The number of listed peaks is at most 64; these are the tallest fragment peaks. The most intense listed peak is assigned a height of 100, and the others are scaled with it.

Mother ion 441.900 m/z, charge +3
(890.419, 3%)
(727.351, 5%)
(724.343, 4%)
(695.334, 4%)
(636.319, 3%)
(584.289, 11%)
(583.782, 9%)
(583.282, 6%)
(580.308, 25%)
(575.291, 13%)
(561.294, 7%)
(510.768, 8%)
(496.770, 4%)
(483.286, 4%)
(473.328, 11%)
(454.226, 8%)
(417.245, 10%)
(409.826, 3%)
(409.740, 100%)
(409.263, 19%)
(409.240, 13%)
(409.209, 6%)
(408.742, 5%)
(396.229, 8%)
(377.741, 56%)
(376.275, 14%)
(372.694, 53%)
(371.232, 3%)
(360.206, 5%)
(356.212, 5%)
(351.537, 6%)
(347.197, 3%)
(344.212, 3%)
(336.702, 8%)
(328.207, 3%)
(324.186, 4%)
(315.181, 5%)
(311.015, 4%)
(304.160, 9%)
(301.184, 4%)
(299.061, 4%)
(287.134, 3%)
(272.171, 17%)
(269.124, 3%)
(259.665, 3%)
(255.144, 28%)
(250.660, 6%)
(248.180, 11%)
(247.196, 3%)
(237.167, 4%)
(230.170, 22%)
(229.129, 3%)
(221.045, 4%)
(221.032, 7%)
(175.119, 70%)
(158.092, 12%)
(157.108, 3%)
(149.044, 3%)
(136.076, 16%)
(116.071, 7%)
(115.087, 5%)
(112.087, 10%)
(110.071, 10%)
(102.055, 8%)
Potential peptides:
* [TMT6plex]-NREDYLER: secure, 99%
Monoisotopic mass: 1322.6782 Da
Explained intensity: 41%
Cleavages seen: 7 of 7
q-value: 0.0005
From protein: Malto-oligosyltrehalose synthase (treY, A0ABX6NFD4)
Position in protein: 672-679
Residues the ladder does not order: none
Fragment matches:
175.12,y1
372.69,b4^2+
580.31,y4
230.17,whole tag
136.08,imm(Y)
575.29,b7^2+
158.09,y1-NH3
417.25,y3
112.09,imm(R-NH3)
304.16,y2
454.23,b5^2+
510.77,b6^2+
102.06,imm(E)
250.66,b2^2+
727.35,b4-NH3
315.18,b3^2+
483.29,b2-NH3
695.33,y5
157.11,y1-H2O
890.42,b5-NH3
287.13,y2-NH3
344.21,b1

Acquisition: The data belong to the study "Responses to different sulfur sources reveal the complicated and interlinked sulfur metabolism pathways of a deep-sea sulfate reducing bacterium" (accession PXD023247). The material is from Oceanidesulfovibrio marinus. Recorded for this sample: run type: fraction series; strain: CS1; material: cells. The proteins were cleaved with trypsin. These are HCD spectra acquired on Q Exactive Plus.